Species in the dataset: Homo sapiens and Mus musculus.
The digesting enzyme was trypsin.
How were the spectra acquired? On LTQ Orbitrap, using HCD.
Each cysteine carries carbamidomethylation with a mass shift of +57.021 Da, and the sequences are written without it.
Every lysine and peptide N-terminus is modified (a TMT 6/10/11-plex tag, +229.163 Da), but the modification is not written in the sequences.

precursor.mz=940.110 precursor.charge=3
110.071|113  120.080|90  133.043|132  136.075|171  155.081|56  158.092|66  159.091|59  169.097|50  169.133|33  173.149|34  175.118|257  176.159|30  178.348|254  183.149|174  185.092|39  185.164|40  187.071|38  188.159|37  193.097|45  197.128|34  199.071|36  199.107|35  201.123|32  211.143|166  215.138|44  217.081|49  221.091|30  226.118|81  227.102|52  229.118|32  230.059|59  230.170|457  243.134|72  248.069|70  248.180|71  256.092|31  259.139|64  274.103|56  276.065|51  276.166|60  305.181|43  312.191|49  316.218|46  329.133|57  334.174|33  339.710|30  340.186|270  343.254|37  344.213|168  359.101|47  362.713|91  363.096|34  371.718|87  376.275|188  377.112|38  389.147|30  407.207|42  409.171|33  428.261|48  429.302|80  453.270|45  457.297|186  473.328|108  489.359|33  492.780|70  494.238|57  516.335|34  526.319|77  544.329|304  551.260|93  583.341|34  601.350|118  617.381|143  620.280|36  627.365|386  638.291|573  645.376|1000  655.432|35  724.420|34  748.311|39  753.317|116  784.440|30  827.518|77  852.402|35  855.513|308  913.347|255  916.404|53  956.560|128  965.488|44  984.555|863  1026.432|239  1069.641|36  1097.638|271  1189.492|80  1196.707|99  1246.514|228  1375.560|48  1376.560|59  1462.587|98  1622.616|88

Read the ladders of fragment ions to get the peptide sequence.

The precursor is at m/z 940.110, its charge is 3+, and its neutral mass is 2817.308 Da.

Beginning at water plus a proton (19.018), read the y ions from the C-terminus:
y1 175.118: +156.100 = R
y2 276.166: +101.048 = T
y3 407.207: +131.041 = M
y4 494.238: +87.031 = S
y5 551.260: +57.022 = G
y6 638.291: +87.031 = S
y7 753.317: +115.026 = D
y8 913.347: +160.030 = C(+57.02)
y9 1026.432: +113.085 = L/I
y10 1189.492: +163.060 = Y
y11 1246.514: +57.022 = G
y12 1375.560: +129.046 = E
y13 1462.587: +87.027 = S
y14 1622.616: +160.029 = C(+57.02)
Final y -> MH+: 1195.70 = a gap that this step does not resolve

b-ion ladder, read starting at the N-terminus, from a single proton (1.007):
b1 344.213: +343.206 = N with the terminal +229.16
b2 457.297: +113.084 = L/I
b3 544.329: +87.032 = S
b4 645.376: +101.047 = T
b6 855.513: +210.137 = a mass that would fit L/I + P
b7 984.555: +129.042 = E
b8 1097.638: +113.083 = L/I
b9 1196.707: +99.069 = V

Result: NLST[210.137 Da]ELVCSEGYLCDSGSMTR, incomplete where a mass is shown. Read L as L or I.

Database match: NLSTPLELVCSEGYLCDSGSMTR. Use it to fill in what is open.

210.137 Da is PL, whose residues add up to 210.137.
Total: 2817.319 Da calculated, 2817.308 Da from the precursor.

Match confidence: 99%
Peak identities: 133.043 imm(C(cam)), 136.075 imm(Y), 158.092 y1-NH3, 175.118 y1, 183.149 internal PL-CO, 187.071 internal EG, 193.097 internal GY-CO, 199.071 internal SE-H2O, 199.107 internal TP, 201.123 internal LS, 211.143 internal PL, 215.138 internal LE-CO, 217.081 internal SE, 221.091 internal GY, 230.059 internal CS-H2O, 230.170 tag ion, 243.134 internal LE, 248.069 internal CS, 256.092 internal SEG-H2O, 259.139 y2-NH3, 274.103 internal SEG, 276.065 internal CD, 276.166 y2, 312.191 internal TPL, 316.218 a1, 334.174 internal GYL, 340.186 internal PLE, 344.213 b1, 359.101 internal CSE-H2O, 363.096 internal CDS, 377.112 internal CSE, 389.147 internal LCD, 407.207 y3, 429.302 a2, 453.270 internal PLEL, 457.297 b2, 494.238 y4, 516.335 a3, 526.319 b3-H2O, 544.329 b3, 551.260 y5, 617.381 a4, 620.280 y6-H2O, 627.365 b4-H2O, 638.291 y6, 645.376 b4, 724.420 b5-H2O, 753.317 y7, 827.518 a6, 855.513 b6, 913.347 y8, 956.560 a7, 984.555 b7, 1026.432 y9, 1069.641 a8, 1097.638 b8, 1189.492 y10, 1196.707 b9, 1246.514 y11, 1375.560 y12, 1376.560 y12 M+1, 1462.587 y13, 1622.616 y14